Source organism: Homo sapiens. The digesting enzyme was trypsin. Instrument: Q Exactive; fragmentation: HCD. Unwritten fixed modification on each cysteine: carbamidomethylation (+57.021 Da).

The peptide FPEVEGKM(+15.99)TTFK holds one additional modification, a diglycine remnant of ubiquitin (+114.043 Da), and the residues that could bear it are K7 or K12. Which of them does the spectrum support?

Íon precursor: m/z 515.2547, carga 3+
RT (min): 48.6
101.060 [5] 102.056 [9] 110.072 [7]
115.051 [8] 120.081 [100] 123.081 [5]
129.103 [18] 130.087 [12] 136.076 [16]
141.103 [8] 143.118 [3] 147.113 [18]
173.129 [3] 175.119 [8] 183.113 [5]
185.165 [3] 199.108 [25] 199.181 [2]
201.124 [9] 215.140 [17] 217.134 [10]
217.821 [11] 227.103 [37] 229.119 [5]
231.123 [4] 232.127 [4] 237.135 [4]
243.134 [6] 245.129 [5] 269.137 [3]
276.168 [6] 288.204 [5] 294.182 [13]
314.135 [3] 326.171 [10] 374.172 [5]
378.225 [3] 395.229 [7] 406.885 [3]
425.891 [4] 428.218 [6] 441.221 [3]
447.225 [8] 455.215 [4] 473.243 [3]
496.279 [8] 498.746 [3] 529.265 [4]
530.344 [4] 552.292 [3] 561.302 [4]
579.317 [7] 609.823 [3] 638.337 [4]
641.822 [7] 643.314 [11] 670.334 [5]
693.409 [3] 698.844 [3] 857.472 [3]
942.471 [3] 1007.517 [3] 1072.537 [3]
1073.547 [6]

The peptide is FPEVEGK(+114.04)M(+15.99)TTFK, with the modification on K7. For y1 at 147.113, y2 at 294.182 and y5 at 643.314, K7 gives a match and placement on K12 gives none.

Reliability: confident
Annotated peaks: 102.056 -> imm. E, 120.081 -> imm. F, 129.103 -> y1-H2O, 130.087 -> y1-NH3, 147.113 -> y1, 217.134 -> a2, 245.129 -> b2, 294.182 -> y2, 326.171 -> int(PEV), 374.172 -> b3, 395.229 -> y3, 455.215 -> int(PEVE), 473.243 -> b4, 496.279 -> y4, 579.317 -> y5-CH4SO, 643.314 -> y5, 698.844 -> y11++, 942.471 -> y7, 1007.517 -> y8-CH4SO